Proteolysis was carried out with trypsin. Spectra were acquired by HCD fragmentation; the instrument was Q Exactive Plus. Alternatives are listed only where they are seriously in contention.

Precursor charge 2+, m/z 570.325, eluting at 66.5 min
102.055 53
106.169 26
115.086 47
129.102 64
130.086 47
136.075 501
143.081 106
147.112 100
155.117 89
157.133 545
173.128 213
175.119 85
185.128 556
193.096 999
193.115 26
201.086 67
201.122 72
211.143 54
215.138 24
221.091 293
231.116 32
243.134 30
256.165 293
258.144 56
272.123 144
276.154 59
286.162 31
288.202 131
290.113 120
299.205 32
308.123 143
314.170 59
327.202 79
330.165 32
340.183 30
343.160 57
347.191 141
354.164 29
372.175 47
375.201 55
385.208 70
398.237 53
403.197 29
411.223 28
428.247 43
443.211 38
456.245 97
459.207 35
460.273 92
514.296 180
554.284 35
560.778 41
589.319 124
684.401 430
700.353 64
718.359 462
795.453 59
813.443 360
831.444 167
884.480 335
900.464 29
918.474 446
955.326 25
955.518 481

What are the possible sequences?
  ALAAELGPEIR, 99%

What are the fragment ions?
y1+ at 175.119 | y2+ at 288.202 | y4+ at 514.296 | y5++ at 286.162 | y6+ at 684.401 | y7+ at 813.443 | y8+ at 884.480 | y9+ at 955.518 | b2+ at 185.128 | b3+ at 256.165 | b4+ at 327.202 | b5+ at 456.245 | a2+ at 157.133 | a4+ at 299.205 | a5+ at 428.247 | internal AAE at 272.123 | internal AEL at 314.170 | internal PEI at 340.183 | internal LAAE at 385.208 | imm E at 102.055
Probable co-eluting peptide: GYSIEELAEK (2+), giving y1+ at 147.112 | b2+ at 221.091 | y2+ at 276.154 | b3+ at 308.123 | y3+ at 347.191 | y4+ at 460.273 | y5+ at 589.319 | y6+ at 718.359 | y7+ at 831.444 | y8+ at 918.474